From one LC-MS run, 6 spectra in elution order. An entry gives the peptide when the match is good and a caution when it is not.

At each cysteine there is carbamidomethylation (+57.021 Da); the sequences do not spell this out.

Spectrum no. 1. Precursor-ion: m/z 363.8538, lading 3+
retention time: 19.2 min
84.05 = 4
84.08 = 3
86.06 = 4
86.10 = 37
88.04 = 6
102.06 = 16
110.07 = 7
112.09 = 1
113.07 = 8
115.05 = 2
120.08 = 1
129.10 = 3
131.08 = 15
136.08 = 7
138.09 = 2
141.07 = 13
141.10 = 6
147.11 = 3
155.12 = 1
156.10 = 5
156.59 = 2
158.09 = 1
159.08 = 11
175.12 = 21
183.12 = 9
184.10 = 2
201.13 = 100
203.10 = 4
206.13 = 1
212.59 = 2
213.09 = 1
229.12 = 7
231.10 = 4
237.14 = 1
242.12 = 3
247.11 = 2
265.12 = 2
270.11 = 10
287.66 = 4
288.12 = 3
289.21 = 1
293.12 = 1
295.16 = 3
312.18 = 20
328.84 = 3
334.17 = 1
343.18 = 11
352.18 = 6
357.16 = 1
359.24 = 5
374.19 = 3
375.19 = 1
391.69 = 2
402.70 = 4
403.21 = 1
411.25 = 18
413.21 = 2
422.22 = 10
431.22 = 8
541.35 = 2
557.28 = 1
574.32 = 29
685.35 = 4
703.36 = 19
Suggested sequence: DLGTEYVHR
Confidence in the match: 99%
Share of listed intensity explained: 81%; Residues whose order the peaks leave open: D1-L2
Identified fragments: 84.05 = Imm-E-H2O; 86.10 = Imm-L/I; 88.04 = a(1); 102.06 = Imm-E; 110.07 = Imm-H; 112.09 = Imm-R-NH3; 131.08 = internal GT-CO; 136.08 = Imm-Y; 141.07 = internal GT-H2O; 156.59 = y(2) 2+; 158.09 = y(1)-NH3; 159.08 = internal GT; 175.12 = y(1); 201.13 = a(2); 206.13 = y(3) 2+; 213.09 = internal TE-H2O; 229.12 = b(2); 231.10 = internal TE; 237.14 = internal VH; 265.12 = internal EY-CO; 287.66 = y(4) 2+; 293.12 = internal EY; 295.16 = y(2)-NH3; 312.18 = y(2); 343.18 = y(5)-H2O 2+; 352.18 = y(5) 2+; 402.70 = y(6) 2+; 411.25 = y(3); 422.22 = y(7)-H2O 2+; 431.22 = y(7) 2+; 557.28 = y(4)-NH3; 574.32 = y(4); 685.35 = y(5)-H2O; 703.36 = y(5)

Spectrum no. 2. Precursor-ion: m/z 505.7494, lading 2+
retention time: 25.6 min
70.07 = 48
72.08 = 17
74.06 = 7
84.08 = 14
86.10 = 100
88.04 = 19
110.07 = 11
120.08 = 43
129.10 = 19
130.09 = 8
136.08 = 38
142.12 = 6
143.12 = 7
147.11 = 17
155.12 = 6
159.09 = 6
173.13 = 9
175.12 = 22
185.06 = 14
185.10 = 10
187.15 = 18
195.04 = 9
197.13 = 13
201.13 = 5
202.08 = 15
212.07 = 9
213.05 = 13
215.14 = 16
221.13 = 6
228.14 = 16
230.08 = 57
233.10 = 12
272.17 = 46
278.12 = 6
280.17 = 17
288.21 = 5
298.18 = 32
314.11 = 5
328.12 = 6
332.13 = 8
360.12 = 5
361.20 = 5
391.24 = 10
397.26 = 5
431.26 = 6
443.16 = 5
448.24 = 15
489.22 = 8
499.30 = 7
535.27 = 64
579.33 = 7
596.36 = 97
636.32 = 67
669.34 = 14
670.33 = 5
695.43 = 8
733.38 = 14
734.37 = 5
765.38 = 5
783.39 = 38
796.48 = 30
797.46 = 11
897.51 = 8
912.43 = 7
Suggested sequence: YNPNMPFK
Confidence in the match: 60%
Other possibilities: none of these - 40%
Identified fragments: 70.07 = Imm-P; 84.08 = Imm-K-NH3; 120.08 = Imm-F; 129.10 = y(1)-H2O; 130.09 = y(1)-NH3; 136.08 = Imm-Y; 147.11 = y(1); 278.12 = b(2); 391.24 = y(3); 489.22 = b(4); 636.32 = y(5); 733.38 = y(6)

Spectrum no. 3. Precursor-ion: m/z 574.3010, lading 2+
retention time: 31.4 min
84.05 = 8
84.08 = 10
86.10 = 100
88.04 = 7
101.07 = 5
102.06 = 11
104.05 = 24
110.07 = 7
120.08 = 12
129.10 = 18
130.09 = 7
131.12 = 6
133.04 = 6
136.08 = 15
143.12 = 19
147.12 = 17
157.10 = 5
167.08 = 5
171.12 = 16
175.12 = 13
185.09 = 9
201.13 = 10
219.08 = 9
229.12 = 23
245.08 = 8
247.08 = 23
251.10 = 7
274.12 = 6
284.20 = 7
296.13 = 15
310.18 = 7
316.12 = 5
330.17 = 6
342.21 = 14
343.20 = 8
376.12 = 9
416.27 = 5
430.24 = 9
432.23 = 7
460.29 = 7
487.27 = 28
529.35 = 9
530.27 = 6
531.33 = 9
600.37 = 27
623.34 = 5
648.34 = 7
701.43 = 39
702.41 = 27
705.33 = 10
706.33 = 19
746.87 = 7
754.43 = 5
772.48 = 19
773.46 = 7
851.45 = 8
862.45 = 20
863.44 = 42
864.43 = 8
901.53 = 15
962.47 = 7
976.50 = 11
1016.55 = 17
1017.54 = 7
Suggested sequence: MDEATALQLR
Confidence in the match: 99%
Share of listed intensity explained: 38%; Residues whose order the peaks leave open: T5-A6, Q8-L9
Identified fragments: 84.05 = Imm-E-H2O; 86.10 = Imm-L/I; 88.04 = Imm-D; 101.07 = Imm-Q; 102.06 = Imm-E; 104.05 = Imm-M; 175.12 = y(1); 219.08 = a(2); 247.08 = b(2); 342.21 = y(6)-H2O 2+; 376.12 = b(3); 416.27 = y(3); 529.35 = y(4); 701.43 = y(6); 772.48 = y(7); 901.53 = y(8); 1016.55 = y(9)

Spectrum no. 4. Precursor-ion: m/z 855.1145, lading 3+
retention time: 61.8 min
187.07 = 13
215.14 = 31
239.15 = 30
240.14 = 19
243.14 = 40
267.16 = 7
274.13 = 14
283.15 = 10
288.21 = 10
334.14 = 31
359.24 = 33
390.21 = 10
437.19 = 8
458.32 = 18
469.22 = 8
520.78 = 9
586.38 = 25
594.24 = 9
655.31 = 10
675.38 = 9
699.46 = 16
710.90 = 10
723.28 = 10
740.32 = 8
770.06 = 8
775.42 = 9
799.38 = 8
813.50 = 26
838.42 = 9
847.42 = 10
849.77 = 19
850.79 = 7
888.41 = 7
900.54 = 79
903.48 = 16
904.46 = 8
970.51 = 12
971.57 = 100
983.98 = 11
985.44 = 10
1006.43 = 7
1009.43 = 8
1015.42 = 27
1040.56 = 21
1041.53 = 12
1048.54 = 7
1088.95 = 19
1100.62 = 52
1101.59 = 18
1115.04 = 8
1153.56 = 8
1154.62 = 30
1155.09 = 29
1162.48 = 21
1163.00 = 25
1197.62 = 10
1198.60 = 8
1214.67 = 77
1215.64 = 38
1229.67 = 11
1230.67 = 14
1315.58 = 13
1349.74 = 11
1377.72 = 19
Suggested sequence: AAYIYIRGEFYN(deam)EASNLQVAIR as its M+1 isotope
Confidence in the match: 75%
Other possibilities: AAYIYIRGEFYNEASNLQVAIR as its M+2 isotope - 15%
Either deamidation, or the instrument picked a heavier isotope.
Identified fragments for the first candidate: 288.21 = y(2); 334.14 = internal GEF; 359.24 = y(3); 458.32 = y(4); 586.38 = y(5); 699.46 = y(6); 813.50 = y(7); 847.42 = y(15)-H2O 2+; 900.54 = y(8); 971.57 = y(9); 1100.62 = y(10); 1197.62 = y(11)-H2O; 1198.60 = y(11)-NH3; 1215.64 = y(11)

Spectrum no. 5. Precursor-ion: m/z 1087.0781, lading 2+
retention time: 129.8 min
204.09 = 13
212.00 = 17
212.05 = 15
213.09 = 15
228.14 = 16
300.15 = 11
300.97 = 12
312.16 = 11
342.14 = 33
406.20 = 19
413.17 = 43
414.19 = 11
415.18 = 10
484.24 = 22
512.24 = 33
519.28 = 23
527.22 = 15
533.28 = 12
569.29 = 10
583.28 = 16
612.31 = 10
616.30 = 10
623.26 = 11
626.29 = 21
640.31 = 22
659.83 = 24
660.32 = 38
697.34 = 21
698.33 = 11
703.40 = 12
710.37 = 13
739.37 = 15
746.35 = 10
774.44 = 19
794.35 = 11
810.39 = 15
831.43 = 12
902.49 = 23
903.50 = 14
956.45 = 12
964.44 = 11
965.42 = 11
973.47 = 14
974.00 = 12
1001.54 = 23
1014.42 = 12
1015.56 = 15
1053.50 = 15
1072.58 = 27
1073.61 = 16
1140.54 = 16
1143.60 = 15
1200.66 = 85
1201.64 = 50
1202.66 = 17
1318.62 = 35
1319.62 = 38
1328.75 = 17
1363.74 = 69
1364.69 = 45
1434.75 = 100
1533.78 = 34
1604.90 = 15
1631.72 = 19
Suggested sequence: INPDEAVAYGAAVQAAILSGDK
Confidence in the match: 99%
Share of listed intensity explained: 39%; Residues whose order the peaks leave open: I1-N2, P3-V7, G10-A11, A16-I17, S19-K22
Identified fragments: 228.14 = b(2); 300.15 = internal EAV; 406.20 = y(4); 413.17 = internal PDEA; 519.28 = y(5); 623.26 = b(6)-NH3; 703.40 = y(7); 739.37 = b(7); 774.44 = y(8); 810.39 = b(8); 902.49 = y(9); 956.45 = b(9)-NH3; 973.47 = b(9); 1001.54 = y(10); 1072.58 = y(11); 1200.66 = y(13); 1363.74 = y(14); 1434.75 = y(15)

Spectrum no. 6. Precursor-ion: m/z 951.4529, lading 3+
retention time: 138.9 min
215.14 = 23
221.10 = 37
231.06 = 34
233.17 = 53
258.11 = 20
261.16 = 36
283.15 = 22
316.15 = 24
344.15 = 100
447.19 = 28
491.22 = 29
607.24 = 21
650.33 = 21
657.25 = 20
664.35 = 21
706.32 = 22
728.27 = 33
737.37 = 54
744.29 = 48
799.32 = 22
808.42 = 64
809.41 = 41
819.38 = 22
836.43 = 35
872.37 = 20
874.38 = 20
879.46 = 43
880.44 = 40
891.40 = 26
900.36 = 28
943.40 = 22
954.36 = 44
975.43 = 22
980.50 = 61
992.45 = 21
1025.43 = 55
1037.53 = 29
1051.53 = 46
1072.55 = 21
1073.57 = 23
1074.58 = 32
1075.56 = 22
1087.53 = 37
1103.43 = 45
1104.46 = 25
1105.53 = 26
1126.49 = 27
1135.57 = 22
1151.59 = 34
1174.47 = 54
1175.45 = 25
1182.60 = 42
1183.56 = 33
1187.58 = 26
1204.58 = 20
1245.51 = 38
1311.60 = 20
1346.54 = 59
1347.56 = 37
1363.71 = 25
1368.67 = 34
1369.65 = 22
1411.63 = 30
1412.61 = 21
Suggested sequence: EK(carb)LCYVALDFENEM(ox)ATAASSSSLEK
Confidence in the match: 35%
Other possibilities: none of these - 65%
Identified fragments: 283.15 = b(2)-H2O; 650.33 = y(6); 706.32 = b(11) 2+; 737.37 = y(7); 808.42 = y(8); 819.38 = b(6)-NH3; 980.50 = y(10); 1051.53 = y(11); 1135.57 = b(9); 1411.63 = b(11)

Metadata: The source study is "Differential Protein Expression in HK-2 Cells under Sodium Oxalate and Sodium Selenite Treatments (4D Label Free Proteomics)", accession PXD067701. The material is from Homo sapiens. Sample conditions: strain: HK-2; material: cells; treatment: sodium oxalate. Cleavage enzyme: trypsin. The instrument was Q Exactive, and the fragmentation method was HCD.